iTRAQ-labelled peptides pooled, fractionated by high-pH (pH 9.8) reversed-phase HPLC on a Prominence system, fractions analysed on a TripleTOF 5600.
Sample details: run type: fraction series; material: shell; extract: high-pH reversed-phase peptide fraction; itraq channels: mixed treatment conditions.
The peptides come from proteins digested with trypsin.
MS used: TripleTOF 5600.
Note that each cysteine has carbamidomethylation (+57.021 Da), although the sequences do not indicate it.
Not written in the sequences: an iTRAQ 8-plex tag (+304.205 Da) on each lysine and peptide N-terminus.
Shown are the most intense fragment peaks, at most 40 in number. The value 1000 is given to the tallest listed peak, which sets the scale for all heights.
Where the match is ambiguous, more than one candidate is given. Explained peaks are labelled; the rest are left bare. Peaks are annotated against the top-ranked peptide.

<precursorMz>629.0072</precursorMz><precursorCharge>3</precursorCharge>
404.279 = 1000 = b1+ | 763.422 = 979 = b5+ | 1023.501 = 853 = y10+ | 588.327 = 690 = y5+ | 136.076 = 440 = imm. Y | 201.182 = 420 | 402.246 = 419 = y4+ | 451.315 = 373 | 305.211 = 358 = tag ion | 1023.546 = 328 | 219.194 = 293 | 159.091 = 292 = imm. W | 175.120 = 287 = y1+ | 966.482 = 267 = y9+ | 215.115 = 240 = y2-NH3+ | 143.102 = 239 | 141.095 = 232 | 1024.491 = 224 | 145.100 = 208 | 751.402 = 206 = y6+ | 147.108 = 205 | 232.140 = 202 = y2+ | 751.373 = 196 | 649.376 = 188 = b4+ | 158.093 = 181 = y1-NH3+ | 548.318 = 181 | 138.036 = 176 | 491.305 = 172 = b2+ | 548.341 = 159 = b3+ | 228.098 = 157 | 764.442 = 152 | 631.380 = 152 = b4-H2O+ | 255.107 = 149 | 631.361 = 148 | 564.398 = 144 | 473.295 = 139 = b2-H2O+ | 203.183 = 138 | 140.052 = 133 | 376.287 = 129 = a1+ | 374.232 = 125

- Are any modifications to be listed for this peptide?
  No, nothing to report.

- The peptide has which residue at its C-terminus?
  Arginine, symbol R.

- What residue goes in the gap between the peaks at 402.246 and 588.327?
  The two peaks differ by 186.081; this matches tryptophan (W), residue mass 186.079.

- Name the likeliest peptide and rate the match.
  VSGTNVGGGTYWGLGR
Probability: 90%